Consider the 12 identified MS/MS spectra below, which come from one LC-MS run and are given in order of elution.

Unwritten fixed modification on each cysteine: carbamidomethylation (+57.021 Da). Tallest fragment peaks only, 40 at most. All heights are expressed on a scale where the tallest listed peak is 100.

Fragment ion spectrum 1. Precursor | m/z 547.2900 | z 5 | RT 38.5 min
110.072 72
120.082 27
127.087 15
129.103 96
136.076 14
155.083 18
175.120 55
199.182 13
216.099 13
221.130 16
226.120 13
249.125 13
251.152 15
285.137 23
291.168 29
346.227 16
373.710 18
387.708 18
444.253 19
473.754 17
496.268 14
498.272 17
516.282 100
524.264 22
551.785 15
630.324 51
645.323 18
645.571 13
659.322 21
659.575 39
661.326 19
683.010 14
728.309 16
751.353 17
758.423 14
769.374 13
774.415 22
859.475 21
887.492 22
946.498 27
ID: EKFHHLIPAHTFTNISTKNPQGSK (0.90)
Calculated monoisotopic mass: 2731.4194 Da
Mass error: -2.1 ppm
Source protein: Endonuclease/exonuclease/phosphatase family domain-containing protein 1 (EEPD1, Q7L9B9)
Stretches of unproven order: E1-I15, P20-Q21, G22-K24
Ion assignments:
y3: 291.168
y5: 516.282
y6: 630.324
y7: 758.423
y8: 859.475
y9: 946.498
y9++: 473.754
y1-H2O: 129.103
y5-H2O: 498.272
b4-H2O: 524.264
b5-H2O: 661.326
b6-H2O: 774.415
b6-H2O++: 387.708
b7-H2O: 887.492
b7-H2O++: 444.253
TN internal: 216.099
TF-CO internal: 221.130
PQ internal: 226.120
TF internal: 249.125
HL internal: 251.152
FH internal: 285.137
imm. H: 110.072
imm. F: 120.082

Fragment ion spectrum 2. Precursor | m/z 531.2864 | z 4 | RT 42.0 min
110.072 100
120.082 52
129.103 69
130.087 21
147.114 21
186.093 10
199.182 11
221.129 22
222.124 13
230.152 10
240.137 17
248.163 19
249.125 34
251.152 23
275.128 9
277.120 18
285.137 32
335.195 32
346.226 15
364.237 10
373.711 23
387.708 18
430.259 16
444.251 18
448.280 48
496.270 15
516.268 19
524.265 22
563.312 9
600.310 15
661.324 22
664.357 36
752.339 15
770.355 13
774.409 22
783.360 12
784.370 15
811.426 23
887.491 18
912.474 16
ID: EKFHHLIPAHTFTN(deam)ISTK (0.90)
Calculated monoisotopic mass: 2121.1007 Da
Mass error: +7.4 ppm
Source protein: Endonuclease/exonuclease/phosphatase family domain-containing protein 1 (EEPD1, Q7L9B9)
Stretches of unproven order: E1-H10
Ion assignments:
y1: 147.114
y2: 248.163
y3: 335.195
y4: 448.280
y5: 563.312
y6: 664.357
y7: 811.426
y8: 912.474
y1-H2O: 129.103
y1-NH3: 130.087
y9-H2O++: 516.268
y11-H2O++: 600.310
b2-H2O: 240.137
b4-H2O: 524.265
b5-H2O: 661.324
b6-H2O: 774.409
b6-H2O++: 387.708
b7-H2O: 887.491
b7-H2O++: 444.251
a2: 230.152
TF-CO internal: 221.129
TF internal: 249.125
HL internal: 251.152
HH internal: 275.128
FH internal: 285.137
HLI internal: 364.237
imm. H: 110.072
imm. F: 120.082

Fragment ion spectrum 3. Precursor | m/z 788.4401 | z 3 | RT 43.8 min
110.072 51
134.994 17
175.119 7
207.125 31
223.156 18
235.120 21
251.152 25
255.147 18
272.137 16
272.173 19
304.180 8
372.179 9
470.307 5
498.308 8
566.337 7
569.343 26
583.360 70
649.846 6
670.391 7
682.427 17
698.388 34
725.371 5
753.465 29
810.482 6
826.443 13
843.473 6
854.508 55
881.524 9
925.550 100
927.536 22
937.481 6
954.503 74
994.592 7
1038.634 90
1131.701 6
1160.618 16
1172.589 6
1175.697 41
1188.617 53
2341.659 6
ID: RDLLAEQQPHHLATAVPLTPR (0.99)
Calculated monoisotopic mass: 2362.2870 Da
Mass error: +4.9 ppm
Source protein: Endonuclease/exonuclease/phosphatase family domain-containing protein 1 (EEPD1, Q7L9B9)
Stretches of unproven order: R1-D2, P9-H10, P17-T19
Ion assignments:
y1: 175.119
y2: 272.173
y5: 583.360
y6: 682.427
y7: 753.465
y8: 854.508
y9: 925.550
y10: 1038.634
y11: 1175.697
b2: 272.137
b4: 498.308
b5: 569.343
b6: 698.388
b7: 826.443
b8: 954.503
b10: 1188.617
y2-NH3: 255.147
y5-NH3: 566.337
b8-NH3: 937.481
a4: 470.307
a6: 670.391
a10: 1160.618
PH-CO internal: 207.125
HL-CO internal: 223.156
PH internal: 235.120
HL internal: 251.152
PHH internal: 372.179
imm. H: 110.072

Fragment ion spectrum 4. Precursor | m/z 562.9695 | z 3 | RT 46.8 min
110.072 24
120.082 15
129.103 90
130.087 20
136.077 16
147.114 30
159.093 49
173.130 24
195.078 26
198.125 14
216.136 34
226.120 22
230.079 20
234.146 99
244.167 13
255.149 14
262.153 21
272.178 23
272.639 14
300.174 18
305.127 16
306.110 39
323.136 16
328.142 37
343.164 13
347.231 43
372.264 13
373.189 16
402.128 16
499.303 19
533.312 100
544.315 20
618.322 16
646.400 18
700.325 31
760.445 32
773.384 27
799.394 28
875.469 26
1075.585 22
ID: NPQGSKSLDNIWISK (0.99)
Calculated monoisotopic mass: 1685.8737 Da
Mass error: +7.7 ppm
Source protein: Endonuclease/exonuclease/phosphatase family domain-containing protein 1 (EEPD1, Q7L9B9)
Stretches of unproven order: N1-K6, S7-L8
Ion assignments:
y1: 147.114
y2: 234.146
y3: 347.231
y4: 533.312
y5: 646.400
y6: 760.445
y7: 875.469
y9: 1075.585
y1-H2O: 129.103
y1-NH3: 130.087
y2-H2O: 216.136
b2-NH3: 195.078
b3-NH3: 323.136
PQ-CO internal: 198.125
PQ internal: 226.120
DN internal: 230.079
IW-CO internal: 272.178
IW internal: 300.174
LDN internal: 343.164
imm. W: 159.093

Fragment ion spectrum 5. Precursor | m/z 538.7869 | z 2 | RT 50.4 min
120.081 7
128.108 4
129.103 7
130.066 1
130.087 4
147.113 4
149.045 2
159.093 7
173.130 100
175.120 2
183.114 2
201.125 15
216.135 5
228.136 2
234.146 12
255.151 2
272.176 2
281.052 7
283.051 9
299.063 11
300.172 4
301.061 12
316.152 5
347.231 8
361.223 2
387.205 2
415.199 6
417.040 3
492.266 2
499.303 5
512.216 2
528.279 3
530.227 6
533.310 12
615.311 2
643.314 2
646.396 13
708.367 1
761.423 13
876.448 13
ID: SLDN(deam)IWISK (0.99)
Calculated monoisotopic mass: 1075.5550 Da
Mass error: +4.0 ppm
Source protein: Endonuclease/exonuclease/phosphatase family domain-containing protein 1 (EEPD1, Q7L9B9)
Stretches of unproven order: S1-L2
Ion assignments:
y1: 147.113
y2: 234.146
y3: 347.231
y4: 533.310
y5: 646.396
y6: 761.423
y7: 876.448
b2: 201.125
b3: 316.152
y1-H2O: 129.103
y1-NH3: 130.087
y2-H2O: 216.135
b2-H2O: 183.114
a2: 173.130
IW-CO internal: 272.176
IW internal: 300.172
WIS internal: 387.205
N(deam)IW internal: 415.199
DN(deam)IW internal: 530.227
imm. W: 159.093

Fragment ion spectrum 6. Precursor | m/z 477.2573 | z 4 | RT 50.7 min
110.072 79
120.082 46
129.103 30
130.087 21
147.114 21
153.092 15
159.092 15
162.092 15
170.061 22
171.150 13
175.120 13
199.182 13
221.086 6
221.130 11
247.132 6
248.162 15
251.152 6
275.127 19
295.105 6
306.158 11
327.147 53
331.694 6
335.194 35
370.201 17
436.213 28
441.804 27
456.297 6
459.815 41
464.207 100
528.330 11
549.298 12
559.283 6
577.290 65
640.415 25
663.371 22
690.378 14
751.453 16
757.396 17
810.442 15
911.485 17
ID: (ac)-FHHLIPAHTFTNISTK (0.99)
Calculated monoisotopic mass: 1904.9897 Da
Mass error: +5.4 ppm
Source protein: Endonuclease/exonuclease/phosphatase family domain-containing protein 1 (EEPD1, Q7L9B9)
Stretches of unproven order: F1-H2, P6-H8, T11-I13
Ion assignments:
y1: 147.114
y2: 248.162
y3: 335.194
y6: 663.371
y7: 810.442
y8: 911.485
b2: 327.147
b3: 464.207
b4: 577.290
b5: 690.378
y1-H2O: 129.103
y1-NH3: 130.087
b4-H2O: 559.283
a1: 162.092
a3: 436.213
a4: 549.298
HH-CO internal: 247.132
HL internal: 251.152
HH internal: 275.127
PAH internal: 306.158
imm. H: 110.072
imm. F: 120.082

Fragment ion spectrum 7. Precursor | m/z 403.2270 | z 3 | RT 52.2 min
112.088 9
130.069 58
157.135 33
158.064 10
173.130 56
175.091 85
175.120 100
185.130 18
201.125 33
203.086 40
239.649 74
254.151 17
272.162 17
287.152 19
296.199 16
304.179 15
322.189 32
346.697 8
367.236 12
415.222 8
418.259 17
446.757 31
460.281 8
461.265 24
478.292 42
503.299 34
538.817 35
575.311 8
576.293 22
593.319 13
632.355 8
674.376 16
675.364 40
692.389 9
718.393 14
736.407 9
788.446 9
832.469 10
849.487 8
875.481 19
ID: MALSIVDFRR (0.99)
Calculated monoisotopic mass: 1206.6543 Da
Mass error: +4.0 ppm
Source protein: Endonuclease/exonuclease/phosphatase family domain-containing protein 1 (EEPD1, Q7L9B9)
Stretches of unproven order: S4-I5, F8-R9
Ion assignments:
y1: 175.120
y3: 478.292
y3++: 239.649
y4: 593.319
y5: 692.389
y5++: 346.697
y7++: 446.757
y8++: 503.299
y9++: 538.817
b2: 203.086
y3-H2O: 460.281
y3-NH3: 461.265
y4-H2O: 575.311
y4-NH3: 576.293
y5-H2O: 674.376
y5-NH3: 675.364
y6-NH3: 788.446
y7-NH3: 875.481
a2: 175.091
AL-CO internal: 157.135
LS-CO internal: 173.130
AL internal: 185.130
LS internal: 201.125
ALS-H2O internal: 254.151
ALS internal: 272.162
FR internal: 304.179
SIVD internal: 415.222
imm. R-NH3: 112.088

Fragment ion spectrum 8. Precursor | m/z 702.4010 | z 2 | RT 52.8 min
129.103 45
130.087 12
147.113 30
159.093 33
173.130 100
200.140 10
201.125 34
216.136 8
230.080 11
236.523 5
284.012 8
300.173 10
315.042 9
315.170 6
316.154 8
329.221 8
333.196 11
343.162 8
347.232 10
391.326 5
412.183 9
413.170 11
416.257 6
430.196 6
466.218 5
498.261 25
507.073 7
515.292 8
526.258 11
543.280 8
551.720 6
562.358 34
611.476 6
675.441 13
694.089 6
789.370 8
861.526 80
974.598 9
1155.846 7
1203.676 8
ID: SLDNIWISKSLK (0.99)
Calculated monoisotopic mass: 1402.7820 Da
Mass error: +3.9 ppm
Source protein: Endonuclease/exonuclease/phosphatase family domain-containing protein 1 (EEPD1, Q7L9B9)
Stretches of unproven order: S1-L2, S8-K9, S10-L11
Ion assignments:
y1: 147.113
y3: 347.232
y5: 562.358
y6: 675.441
y7: 861.526
y8: 974.598
y10: 1203.676
b2: 201.125
b3: 316.154
b4: 430.196
b5: 543.280
y1-H2O: 129.103
y1-NH3: 130.087
y3-H2O: 329.221
b4-H2O: 412.183
b4-NH3: 413.170
b5-NH3: 526.258
a2: 173.130
SK internal: 216.136
DN internal: 230.080
IW internal: 300.173
LDN internal: 343.162
imm. W: 159.093

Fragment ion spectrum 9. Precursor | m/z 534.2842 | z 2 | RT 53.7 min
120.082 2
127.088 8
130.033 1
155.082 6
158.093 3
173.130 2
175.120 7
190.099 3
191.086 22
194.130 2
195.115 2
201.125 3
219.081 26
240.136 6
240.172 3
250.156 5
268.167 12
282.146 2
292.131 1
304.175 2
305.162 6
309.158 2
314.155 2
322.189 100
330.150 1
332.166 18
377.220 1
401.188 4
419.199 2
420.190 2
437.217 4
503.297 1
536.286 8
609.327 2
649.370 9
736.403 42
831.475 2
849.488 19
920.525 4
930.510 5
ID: M(ox)ALSIVDFR (0.99)
Calculated monoisotopic mass: 1066.5481 Da
Mass error: +5.4 ppm
Source protein: Endonuclease/exonuclease/phosphatase family domain-containing protein 1 (EEPD1, Q7L9B9)
Stretches of unproven order: none
Ion assignments:
y1: 175.120
y2: 322.189
y3: 437.217
y4: 536.286
y5: 649.370
y6: 736.403
y7: 849.488
y8: 920.525
b2: 219.081
b3: 332.166
b4: 419.199
y1-NH3: 158.093
y2-NH3: 305.162
y3-NH3: 420.190
y7-H2O: 831.475
b2-CH4SO: 155.082
b3-CH4SO: 268.167
b3-H2O: 314.155
b4-H2O: 401.188
a2: 191.086
LS-CO internal: 173.130
LS internal: 201.125
imm. F: 120.082

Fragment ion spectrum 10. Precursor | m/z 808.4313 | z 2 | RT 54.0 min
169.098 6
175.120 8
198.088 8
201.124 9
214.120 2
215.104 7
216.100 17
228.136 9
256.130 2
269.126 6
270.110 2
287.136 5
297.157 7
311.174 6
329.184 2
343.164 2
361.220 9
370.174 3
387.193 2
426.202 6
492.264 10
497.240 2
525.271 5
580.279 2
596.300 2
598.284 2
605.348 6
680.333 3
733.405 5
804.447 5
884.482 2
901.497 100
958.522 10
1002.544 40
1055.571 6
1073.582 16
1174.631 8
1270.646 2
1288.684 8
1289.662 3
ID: VN(deam)INTATPAQLMSVR (0.90); VNIN(deam)TATPAQLMSVR (0.05)
Calculated monoisotopic mass: 1614.8399 Da
Mass error: +5.0 ppm
Source protein: Endonuclease/exonuclease/phosphatase family domain-containing protein 1 (EEPD1, Q7L9B9)
Stretches of unproven order: V1-N2, S13-V14
Ion assignments for the leading candidate:
y1: 175.120
y3: 361.220
y4: 492.264
y5: 605.348
y6: 733.405
y7: 804.447
y8: 901.497
y9: 1002.544
y10: 1073.582
y11: 1174.631
y12: 1288.684
b2: 215.104
y10-H2O: 1055.571
b5-H2O: 525.271
b6-H2O: 596.300
PA internal: 169.098
NT-H2O internal: 198.088
NT internal: 216.100
IN internal: 228.136
NTA-H2O internal: 269.126
NTA internal: 287.136
PAQ internal: 297.157
INT-H2O internal: 311.174
INT internal: 329.184
N(deam)IN internal: 343.164

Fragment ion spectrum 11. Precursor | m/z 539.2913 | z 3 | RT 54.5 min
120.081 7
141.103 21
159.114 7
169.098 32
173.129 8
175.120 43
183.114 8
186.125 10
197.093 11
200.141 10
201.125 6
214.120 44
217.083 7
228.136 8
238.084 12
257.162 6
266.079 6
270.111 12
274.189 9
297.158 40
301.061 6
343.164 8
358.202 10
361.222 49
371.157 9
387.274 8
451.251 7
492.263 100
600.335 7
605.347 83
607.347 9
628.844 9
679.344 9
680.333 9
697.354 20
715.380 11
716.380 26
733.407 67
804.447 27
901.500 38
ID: VNIN(deam)TATPAQLMSVR (0.98)
Calculated monoisotopic mass: 1614.8399 Da
Mass error: +7.5 ppm
Source protein: Endonuclease/exonuclease/phosphatase family domain-containing protein 1 (EEPD1, Q7L9B9)
Stretches of unproven order: V1-N2, I3-T7
Ion assignments:
y1: 175.120
y2: 274.189
y3: 361.222
y4: 492.263
y5: 605.347
y6: 733.407
y7: 804.447
y8: 901.500
y8++: 451.251
b2: 214.120
y2-NH3: 257.162
y6-NH3: 716.380
y6-H2O++: 358.202
b2-NH3: 197.093
b7-H2O: 697.354
a2: 186.125
PA-CO internal: 141.103
PA internal: 169.098
NI-CO internal: 200.141
N(deam)T internal: 217.083
NI internal: 228.136
PAQ internal: 297.158
NIN(deam) internal: 343.164

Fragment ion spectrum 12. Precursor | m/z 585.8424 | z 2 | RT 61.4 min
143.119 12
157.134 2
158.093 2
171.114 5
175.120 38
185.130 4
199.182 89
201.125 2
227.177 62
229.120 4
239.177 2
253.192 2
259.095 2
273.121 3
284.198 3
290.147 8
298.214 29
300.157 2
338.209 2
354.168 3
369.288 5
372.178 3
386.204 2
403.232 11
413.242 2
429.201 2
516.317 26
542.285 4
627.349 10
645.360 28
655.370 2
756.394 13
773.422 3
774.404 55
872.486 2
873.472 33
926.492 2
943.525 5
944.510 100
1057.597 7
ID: LLAVQ(deam)ELLDR (0.99)
Calculated monoisotopic mass: 1169.6656 Da
Mass error: +4.0 ppm
Source protein: Endonuclease/exonuclease/phosphatase family domain-containing protein 1 (EEPD1, Q7L9B9)
Stretches of unproven order: none
Ion assignments:
y1: 175.120
y2: 290.147
y3: 403.232
y4: 516.317
y5: 645.360
y6: 774.404
y7: 873.472
y8: 944.510
y9: 1057.597
b2: 227.177
b3: 298.214
b6: 655.370
y1-NH3: 158.093
y2-NH3: 273.121
y3-NH3: 386.204
y5-H2O: 627.349
y6-H2O: 756.394
y8-H2O: 926.492
a2: 199.182
AV-CO internal: 143.119
LA-CO internal: 157.134
AV internal: 171.114
LA internal: 185.130
VQ(deam)-CO internal: 201.125
VQ(deam) internal: 229.120
Q(deam)E internal: 259.095
LAV internal: 284.198
AVQ(deam) internal: 300.157
Q(deam)EL-H2O internal: 354.168
Q(deam)EL internal: 372.178
LAVQ(deam) internal: 413.242
AVQ(deam)E internal: 429.201

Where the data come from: Derived from Homo sapiens. Proteolysis: trypsin. Tandem mass spectra were obtained by HCD.